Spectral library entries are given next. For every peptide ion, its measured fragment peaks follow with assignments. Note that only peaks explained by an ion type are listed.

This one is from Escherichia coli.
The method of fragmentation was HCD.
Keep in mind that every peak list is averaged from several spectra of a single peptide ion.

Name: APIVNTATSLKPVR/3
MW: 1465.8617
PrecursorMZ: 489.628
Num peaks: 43
141.102 686 a2
158.094 105 y1-NH3
161.093 94 TS-CO internal
169.097 706 b2
171.077 108 TS-H2O internal
175.119 601 y1
183.149 999 PI-CO internal
185.165 320 IV-CO internal
188.104 83 NT-CO internal
189.088 114 TS internal
198.089 80 NT-H2O internal
211.144 365 PI internal
213.161 147 IV internal
214.118 230 VN internal
216.098 240 NT internal
257.163 81 y2-NH3
274.189 142 y2
282.183 128 b3
297.157 119 VNT-H2O internal
310.214 86 PIV internal
315.166 159 VNT internal
350.232 129 y6++
371.239 900 y3
400.755 148 y7++
436.274 152 y8++
465.953 151 y13+++
477.793 80 y9-H2O++
486.795 280 y9++
499.337 384 y4
534.810 155 y10-H2O++
535.307 173 y10-NH3++
543.817 505 y10++
584.348 129 y11-H2O++
584.843 137 y11-NH3++
588.349 124 b12-H2O++
593.351 567 y11++
612.424 234 y5
649.894 139 y12++
699.452 573 y6
800.500 841 y7
871.538 504 y8
972.582 338 y9
1086.626 403 y10
Posterior probability: 0.99

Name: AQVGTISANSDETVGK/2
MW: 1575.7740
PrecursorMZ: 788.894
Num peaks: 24
129.102 82 y1-H2O
147.113 44 y1
183.076 307 b2-NH3
186.123 32 y2-H2O
200.102 999 b2
204.134 169 y2
228.134 38 QV internal
299.171 112 b3
303.202 80 y3
339.165 41 b4-NH3
404.249 104 y4
439.229 93 b5-H2O
457.238 42 b5
533.291 86 y5
552.313 50 b6-H2O
735.351 71 y7
849.393 144 y8
920.432 153 y9
1007.461 571 y10
1120.545 183 y11
1221.589 74 y12
1260.594 56 y13-H2O
1278.613 278 y13
1377.676 136 y14
Posterior probability: 0.99